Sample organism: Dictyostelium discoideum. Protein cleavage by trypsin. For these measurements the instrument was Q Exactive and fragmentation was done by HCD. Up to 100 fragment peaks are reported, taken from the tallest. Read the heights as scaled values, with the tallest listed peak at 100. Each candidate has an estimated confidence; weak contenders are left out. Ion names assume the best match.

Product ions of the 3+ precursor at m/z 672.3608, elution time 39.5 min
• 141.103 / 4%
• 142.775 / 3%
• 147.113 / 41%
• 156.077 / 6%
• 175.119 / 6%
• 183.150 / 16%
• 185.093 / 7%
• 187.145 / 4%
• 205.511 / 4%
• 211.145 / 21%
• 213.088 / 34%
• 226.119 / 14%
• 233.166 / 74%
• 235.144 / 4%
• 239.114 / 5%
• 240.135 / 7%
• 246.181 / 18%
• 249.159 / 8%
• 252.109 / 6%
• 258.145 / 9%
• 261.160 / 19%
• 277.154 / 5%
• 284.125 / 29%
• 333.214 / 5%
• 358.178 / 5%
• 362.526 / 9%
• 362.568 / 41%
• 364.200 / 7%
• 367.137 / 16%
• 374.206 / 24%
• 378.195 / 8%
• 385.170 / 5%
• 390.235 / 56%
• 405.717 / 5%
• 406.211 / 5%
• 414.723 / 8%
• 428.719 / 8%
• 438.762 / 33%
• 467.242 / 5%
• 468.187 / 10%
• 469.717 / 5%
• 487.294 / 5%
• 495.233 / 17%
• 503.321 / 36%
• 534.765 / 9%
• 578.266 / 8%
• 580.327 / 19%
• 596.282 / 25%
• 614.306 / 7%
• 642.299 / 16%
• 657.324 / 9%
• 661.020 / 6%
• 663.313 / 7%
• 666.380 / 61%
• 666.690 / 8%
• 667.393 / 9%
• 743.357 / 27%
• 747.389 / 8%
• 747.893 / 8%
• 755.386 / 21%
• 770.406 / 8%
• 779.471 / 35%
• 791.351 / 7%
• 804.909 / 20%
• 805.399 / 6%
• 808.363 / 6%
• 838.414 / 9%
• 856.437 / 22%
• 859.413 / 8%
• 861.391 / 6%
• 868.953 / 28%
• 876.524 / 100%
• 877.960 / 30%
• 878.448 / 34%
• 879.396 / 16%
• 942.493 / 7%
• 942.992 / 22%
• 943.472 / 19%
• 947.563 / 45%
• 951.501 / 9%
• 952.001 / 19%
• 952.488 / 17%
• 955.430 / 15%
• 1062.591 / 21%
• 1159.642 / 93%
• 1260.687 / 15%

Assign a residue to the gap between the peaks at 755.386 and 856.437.
The spacing of 101.051 matches threonine (T), whose residue mass is 101.048.

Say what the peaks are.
[(876.52, "y8"), (1159.64, "y11"), (233.17, "a2"), (666.38, "y6"), (390.24, "y4"), (947.56, "y9"), (147.11, "y1"), (503.32, "y5"), (779.47, "y7"), (213.09, "PD internal"), (438.76, "y8^2"), (877.96, "y16^2"), (284.13, "PDA internal"), (868.95, "y16-H2O^2"), (374.21, "PLY internal"), (856.44, "b7"), (942.99, "y17-NH3^2"), (1062.59, "y10"), (211.15, "PL internal"), (755.39, "b6"), (804.91, "b14-NH3^2"), (580.33, "y11^2"), (261.16, "b2"), (952.00, "y17^2 isotope"), (246.18, "y2"), (495.23, "KDNH internal"), (367.14, "DNH internal"), (183.15, "PL-CO internal"), (1260.69, "y12"), (468.19, "DNHT internal"), (838.41, "b7-H2O"), (951.50, "y17^2"), (258.15, "IGS internal"), (657.32, "PDAPLY internal"), (534.77, "b9^2"), (378.20, "b6^2"), (249.16, "LY-CO internal"), (428.72, "b7^2"), (747.89, "y14-NH3^2"), (747.39, "y14-H2O^2"), (666.69, "precursor-NH3^3"), (240.14, "IGS-H2O internal"), (942.49, "y17-H2O^2"), (185.09, "PD-CO internal"), (805.40, "y15-NH3^2"), (252.11, "NH internal"), (487.29, "PLYI internal"), (239.11, "HT internal"), (333.21, "y3"), (385.17, "TPDA internal"), (277.15, "LY internal")]

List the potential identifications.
{"IFKDNHTPDAPLYIGSVK": 0.99}

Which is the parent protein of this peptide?
Probable polyketide synthase 16 (pks16, Q869W9), residues 334 to 351 (shared; other genes: 1).